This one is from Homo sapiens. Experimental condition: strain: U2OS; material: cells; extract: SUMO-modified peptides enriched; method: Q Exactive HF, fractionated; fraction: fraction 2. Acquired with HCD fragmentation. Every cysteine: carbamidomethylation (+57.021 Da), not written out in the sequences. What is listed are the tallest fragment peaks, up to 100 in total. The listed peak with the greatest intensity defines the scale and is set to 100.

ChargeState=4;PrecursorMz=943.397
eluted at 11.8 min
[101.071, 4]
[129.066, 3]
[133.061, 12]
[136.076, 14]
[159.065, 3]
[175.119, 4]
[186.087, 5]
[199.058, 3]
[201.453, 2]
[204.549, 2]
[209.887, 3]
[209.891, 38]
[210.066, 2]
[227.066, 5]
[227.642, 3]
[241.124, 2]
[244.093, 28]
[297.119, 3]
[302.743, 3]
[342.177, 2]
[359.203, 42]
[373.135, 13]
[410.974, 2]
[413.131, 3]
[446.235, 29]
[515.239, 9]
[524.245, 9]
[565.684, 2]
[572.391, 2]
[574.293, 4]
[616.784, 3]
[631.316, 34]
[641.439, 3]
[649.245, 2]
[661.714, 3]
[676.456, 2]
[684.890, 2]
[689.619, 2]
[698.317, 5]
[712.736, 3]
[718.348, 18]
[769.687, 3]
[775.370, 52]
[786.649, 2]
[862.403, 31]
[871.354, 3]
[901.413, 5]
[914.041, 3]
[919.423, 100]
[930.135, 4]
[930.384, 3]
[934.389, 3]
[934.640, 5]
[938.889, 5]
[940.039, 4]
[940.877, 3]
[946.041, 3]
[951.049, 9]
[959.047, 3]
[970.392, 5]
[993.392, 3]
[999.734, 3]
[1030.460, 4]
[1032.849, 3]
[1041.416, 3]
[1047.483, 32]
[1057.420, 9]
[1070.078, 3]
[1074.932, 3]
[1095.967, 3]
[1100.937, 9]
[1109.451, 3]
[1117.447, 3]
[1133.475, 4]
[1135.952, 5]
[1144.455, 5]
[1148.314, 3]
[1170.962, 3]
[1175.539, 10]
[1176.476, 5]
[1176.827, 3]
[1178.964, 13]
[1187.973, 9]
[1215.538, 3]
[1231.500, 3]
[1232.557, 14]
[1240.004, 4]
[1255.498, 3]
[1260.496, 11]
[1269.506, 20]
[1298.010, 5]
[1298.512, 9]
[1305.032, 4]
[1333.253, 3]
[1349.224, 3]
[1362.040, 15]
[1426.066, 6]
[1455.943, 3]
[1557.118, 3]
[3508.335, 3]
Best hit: DQEGSSTGQSSSHGQHGSGSSQSSSYGQQGSGSGQSPSR at M+1, probable, 90%
Chemical formula: C143H221N53O68
Calculated mass: 3768.5464 Da
Bond coverage: 19 of 38
Organism: Homo sapiens
Residues the ladder does not order: D1-Q2, G4-S21, P37-S38
Fragment matches: 919.423 is y10+ | 775.370 is y8+ | 359.203 is y3+ | 631.316 is y6+ | 1047.483 is y11+ | 862.403 is y9+ | 446.235 is y4+ | 244.093 is b2+ | 1269.506 is b26++ | 718.348 is y7+ | 1362.040 is b28++ | 136.076 is imm Y | 1232.557 is y13+ | 373.135 is b3+ | 1178.964 is b25-H2O++ | 1260.496 is b26-H2O++ | 1175.539 is y12+ | 1298.512 is b27++ isotope | 1187.973 is b25++ | 515.239 is y11-H2O++ | 1100.937 is b23++ | 524.245 is y11++ | 951.049 is b29+++ | 1057.420 is b22++ | 1426.066 is b29++ | 698.317 is y14++ | 1298.010 is b27++ | 1135.952 is b24-NH3++ | 1144.455 is b24++ | 227.066 is b2-NH3+ | 901.413 is y10-H2O+ | 186.087 is internal GQ | 938.889 is p-NH3++++ | 574.293 is y5+ | 1030.460 is y11-NH3+ | 175.119 is y1+ | 101.071 is imm Q | 993.392 is b21++ | 1215.538 is y13-NH3+ | 616.784 is y13++ | 940.877 is b20-H2O++ | 413.131 is b4-NH3+ | 342.177 is y3-NH3+